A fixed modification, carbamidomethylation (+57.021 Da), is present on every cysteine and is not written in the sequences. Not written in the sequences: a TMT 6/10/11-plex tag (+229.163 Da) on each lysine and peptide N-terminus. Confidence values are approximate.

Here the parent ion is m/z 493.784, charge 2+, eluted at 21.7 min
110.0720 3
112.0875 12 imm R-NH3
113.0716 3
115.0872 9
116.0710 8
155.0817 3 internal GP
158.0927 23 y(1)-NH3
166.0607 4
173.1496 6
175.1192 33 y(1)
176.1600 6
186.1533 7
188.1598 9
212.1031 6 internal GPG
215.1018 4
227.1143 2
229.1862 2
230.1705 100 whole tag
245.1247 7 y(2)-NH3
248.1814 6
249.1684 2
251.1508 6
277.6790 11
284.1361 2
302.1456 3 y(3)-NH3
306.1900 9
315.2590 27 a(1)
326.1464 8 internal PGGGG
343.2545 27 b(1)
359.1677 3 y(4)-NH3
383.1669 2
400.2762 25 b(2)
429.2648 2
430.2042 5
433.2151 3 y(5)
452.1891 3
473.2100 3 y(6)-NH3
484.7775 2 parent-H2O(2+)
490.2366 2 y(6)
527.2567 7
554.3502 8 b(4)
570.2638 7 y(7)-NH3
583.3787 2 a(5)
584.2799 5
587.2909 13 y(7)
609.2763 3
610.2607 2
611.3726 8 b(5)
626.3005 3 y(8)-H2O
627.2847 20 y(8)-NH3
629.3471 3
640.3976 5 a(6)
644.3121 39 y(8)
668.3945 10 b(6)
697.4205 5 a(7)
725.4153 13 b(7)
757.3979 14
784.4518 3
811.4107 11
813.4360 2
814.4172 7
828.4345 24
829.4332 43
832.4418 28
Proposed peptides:
1. LGPGGGGSR [high]
Mods: only the fixed ones
Chemical formula: C38[13C]4H72N13[15N]O13
Intensity explained: 61%

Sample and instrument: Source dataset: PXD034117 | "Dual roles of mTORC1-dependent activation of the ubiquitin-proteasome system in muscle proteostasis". Source species: Mus musculus. The sample: material: skeletal muscle. For digestion, trypsin was used. Instrument | Q Exactive HF.